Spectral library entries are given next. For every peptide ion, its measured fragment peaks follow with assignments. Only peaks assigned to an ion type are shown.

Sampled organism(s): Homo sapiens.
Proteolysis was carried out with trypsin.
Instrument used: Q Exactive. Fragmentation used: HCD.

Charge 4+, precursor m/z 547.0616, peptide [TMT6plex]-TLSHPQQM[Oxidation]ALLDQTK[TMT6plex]
226.12	15% internal PQ
230.16	3% y2-H2O^2
230.17	63% whole tag
239.16	6% y2^2
244.09	7% internal DQ
294.19	15% y3-H2O^2
325.69	9% b4-H2O^2
331.22	15% b1
334.70	17% b4^2
354.18	8% internal PQQ
376.28	100% y1
444.30	22% b2
447.26	17% b6^2
477.32	82% y2
503.34	9% a3
511.29	13% b7^2
513.32	20% b3-H2O
531.33	82% b3
587.37	8% y3-H2O
588.36	40% y3-NH3
605.38	35% y3
640.40	18% a4
650.38	7% b4-H2O
668.39	45% b4
702.40	6% y4-H2O
703.39	7% y4-NH3
720.41	40% y4
759.42	7% y11^2
833.49	15% y5
1021.56	6% b7
Estimated probability: 0.90

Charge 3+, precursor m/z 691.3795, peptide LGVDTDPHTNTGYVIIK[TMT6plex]
136.08	23% imm(Y)
143.12	2% a2
171.11	12% b2
185.16	6% internal VI-CO
199.07	3% internal DT-H2O
207.12	6% internal PH-CO
213.16	3% internal VI
215.10	4% internal VD
216.10	1% internal TN
217.08	3% internal DT
230.17	28% whole tag
235.12	38% internal PH
235.14	3% internal YV-CO
239.11	3% internal HT
263.14	2% internal YV
272.12	3% internal GVD
314.10	2% internal DTD-H2O
332.11	3% internal DTD
336.17	5% internal PHT
359.25	3% y1-NH3
376.28	100% y1
385.21	5% b4
450.21	5% internal PHTN
489.36	88% y2
551.25	1% internal PHTNT
583.27	1% b6-H2O
602.44	61% y3
608.28	6% internal PHTNTG
678.89	3% y10-H2O^2
701.51	18% y4
727.42	3% y11-H2O^2
736.43	3% y11^2
736.93	4% y11^2 M+1
835.40	3% b8
864.58	4% y5
921.60	6% y6
1022.64	3% y7
1136.69	4% y8
1190.55	2% b12-H2O
1208.55	6% b12
1237.73	5% y9
1371.62	5% b13
Estimated probability: 0.99

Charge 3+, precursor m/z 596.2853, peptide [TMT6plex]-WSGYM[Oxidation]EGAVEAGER
136.08	74% imm(Y)
158.09	13% y1-NH3
159.09	3% imm(W)
175.12	70% y1
187.07	14% internal EG
201.12	4% internal VE-CO
229.12	10% internal VE
230.17	68% whole tag
258.11	9% internal EGA
287.14	9% y2-NH3
344.16	17% y3-NH3
361.18	17% y3
388.25	5% a1
415.19	18% y4-NH3
416.25	24% b1
432.22	96% y4
485.27	4% b2-H2O
503.28	28% b2
532.31	7% a3
542.29	8% b3-H2O
543.25	20% y5-H2O
560.30	100% b3
561.26	89% y5
660.33	60% y6
695.37	38% a4
723.37	35% b4
731.37	38% y7
788.39	36% y8
806.40	4% b5-CH4SO
899.43	18% y9-H2O
992.47	17% b7-CH4SO
1063.50	8% b8-CH4SO
Estimated probability: 0.90

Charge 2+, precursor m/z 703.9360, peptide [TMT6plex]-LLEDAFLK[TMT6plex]
120.08	27% imm(F)
230.17	100% whole tag
315.26	17% a1
343.25	24% b1
376.28	50% y1
428.34	3% a2
456.34	14% b2
489.36	15% y2
557.39	1% a3
585.38	10% b3
636.43	6% y3
689.46	4% y4-H2O
700.41	33% b4
707.47	17% y4
771.45	15% b5
822.49	7% y5
890.52	4% a6
918.52	15% b6
951.54	7% y6
1031.60	5% b7
1064.62	10% y7
Estimated probability: 0.99

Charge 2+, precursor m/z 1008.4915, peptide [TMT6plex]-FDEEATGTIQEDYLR
136.08	13% imm(Y)
158.09	6% y1-NH3
175.12	52% y1
230.17	64% whole tag
242.15	2% internal IQ
245.08	4% internal DE
271.18	10% y2-NH3
288.20	5% y2
349.24	18% a1
355.13	4% internal QED-H2O
373.14	6% internal QED
377.24	16% b1
434.24	5% y3-NH3
451.27	100% y3
492.27	74% b2
566.29	21% y4
593.31	15% a3
621.31	24% b3
722.36	14% a4
750.35	40% b4
793.39	4% a5
821.39	28% b5
823.40	11% y6
922.43	19% b6
979.45	6% b7
1052.51	6% a8
1062.49	13% b8-H2O
1080.50	25% b8
1094.54	16% y9
1193.59	5% b9
1195.59	15% y10
1266.63	20% y11
1321.64	5% b10
1395.67	21% y12
1450.69	5% b11
1524.71	30% y13
1565.71	14% b12
1639.75	20% y14
Estimated probability: 0.99

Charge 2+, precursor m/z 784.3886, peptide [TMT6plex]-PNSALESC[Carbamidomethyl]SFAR
120.08	12% imm(F)
133.04	6% imm(C(cam))
158.09	7% y1-NH3
175.12	27% y1
229.13	7% y2-NH3
230.17	100% whole tag
376.20	2% y3-NH3
393.23	8% y3
413.27	3% a2
441.27	8% b2
463.23	3% y4-NH3
480.25	3% y4
500.30	3% a3
528.30	11% b3
599.34	27% b4
684.42	2% a5
712.42	18% b5
727.32	24% y6
775.38	9% parent-H2O^2
775.88	16% parent-NH3^2
841.46	22% b6
856.36	9% y7
910.48	3% b7-H2O
928.49	8% b7
969.45	10% y8
1040.48	10% y9
1060.53	3% a8
1088.53	6% b8
1127.52	11% y10
1175.56	10% b9
1241.56	7% y11
1294.63	6% a10
1322.63	3% b10
Estimated probability: 0.99